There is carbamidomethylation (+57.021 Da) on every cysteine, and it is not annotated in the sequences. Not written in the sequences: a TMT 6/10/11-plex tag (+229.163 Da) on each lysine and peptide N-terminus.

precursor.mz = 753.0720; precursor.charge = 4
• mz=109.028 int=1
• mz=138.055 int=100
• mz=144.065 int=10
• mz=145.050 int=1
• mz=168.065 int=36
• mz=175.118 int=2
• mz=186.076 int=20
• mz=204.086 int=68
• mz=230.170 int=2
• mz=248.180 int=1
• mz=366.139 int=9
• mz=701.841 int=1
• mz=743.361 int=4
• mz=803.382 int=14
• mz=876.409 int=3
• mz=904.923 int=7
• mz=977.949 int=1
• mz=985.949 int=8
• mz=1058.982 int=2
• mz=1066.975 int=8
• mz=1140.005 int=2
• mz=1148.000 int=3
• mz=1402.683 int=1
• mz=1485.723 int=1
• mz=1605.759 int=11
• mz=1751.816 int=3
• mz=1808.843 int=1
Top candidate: no confident match

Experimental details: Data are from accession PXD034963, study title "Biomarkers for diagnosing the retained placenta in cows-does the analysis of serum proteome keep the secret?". In terms of species, the sample is from Bos taurus. Recorded for this sample: material: serum; time: 12-24 h after calving; mixed groups: retained placenta and physiologic puerperium samples plus pooled internal standard. The protein sample was treated with trypsin for digestion. Source instrument: Q Exactive.